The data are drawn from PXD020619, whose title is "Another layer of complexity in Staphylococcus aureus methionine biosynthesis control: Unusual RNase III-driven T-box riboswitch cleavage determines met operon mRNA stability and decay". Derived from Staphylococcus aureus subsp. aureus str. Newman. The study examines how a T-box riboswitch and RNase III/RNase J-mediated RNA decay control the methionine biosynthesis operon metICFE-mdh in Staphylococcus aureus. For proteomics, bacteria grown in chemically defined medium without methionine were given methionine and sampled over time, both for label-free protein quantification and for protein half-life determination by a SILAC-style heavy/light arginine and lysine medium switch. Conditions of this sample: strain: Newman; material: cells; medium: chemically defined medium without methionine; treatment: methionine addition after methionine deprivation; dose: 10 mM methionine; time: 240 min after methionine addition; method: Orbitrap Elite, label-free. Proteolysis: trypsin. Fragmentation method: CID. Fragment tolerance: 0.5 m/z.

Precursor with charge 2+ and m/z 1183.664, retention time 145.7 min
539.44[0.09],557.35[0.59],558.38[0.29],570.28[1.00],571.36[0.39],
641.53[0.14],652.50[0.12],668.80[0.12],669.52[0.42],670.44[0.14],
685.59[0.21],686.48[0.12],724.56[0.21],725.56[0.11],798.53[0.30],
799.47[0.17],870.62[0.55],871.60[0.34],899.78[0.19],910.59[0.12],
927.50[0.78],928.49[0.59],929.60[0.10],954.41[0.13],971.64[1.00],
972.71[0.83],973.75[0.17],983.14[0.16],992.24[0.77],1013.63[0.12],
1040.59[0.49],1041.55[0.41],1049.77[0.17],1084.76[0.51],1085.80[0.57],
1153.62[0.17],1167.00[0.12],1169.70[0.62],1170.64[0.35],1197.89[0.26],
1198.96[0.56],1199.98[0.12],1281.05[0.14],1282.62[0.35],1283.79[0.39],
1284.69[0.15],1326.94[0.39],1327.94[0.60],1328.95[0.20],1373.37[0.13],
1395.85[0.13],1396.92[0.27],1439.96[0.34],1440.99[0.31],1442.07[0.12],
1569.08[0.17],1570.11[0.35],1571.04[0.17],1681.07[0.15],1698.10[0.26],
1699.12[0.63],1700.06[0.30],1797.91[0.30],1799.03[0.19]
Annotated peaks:
m/z 557.35: y5
m/z 685.59: y6 +K
m/z 870.62: y8 +GQ
m/z 971.64: y9 +T
m/z 1084.76: y10 +I
m/z 1197.89: y11 +L
m/z 1326.94: y12 +E
m/z 1439.96: y13 +L
m/z 1569.08: y14 +E
m/z 1698.10: y15 +E
m/z 570.28: b5
m/z 669.52: b6 +V
m/z 798.53: b7 +E
m/z 927.50: b8 +E
m/z 1040.59: b9 +L
m/z 1169.70: b10 +E
m/z 1282.62: b11 +L
m/z 1395.85: b12 +I
m/z 539.44: y5-18
m/z 1681.07: y15-17
m/z 652.50: b6-17
m/z 910.59: b8-17
m/z 558.38: y5 iso1
m/z 571.36: b5 iso1
m/z 670.44: b6 iso1
m/z 686.48: y6 iso1
m/z 799.47: b7 iso1
m/z 871.60: y8 iso1
m/z 928.49: b8 iso1
m/z 1041.55: b9 iso1
m/z 1170.64: b10 iso1
m/z 1440.99: y13 iso1
Ranking:
  [Carbamidomethyl]-VLDNAVEELELITGQKPLVTK - 0.70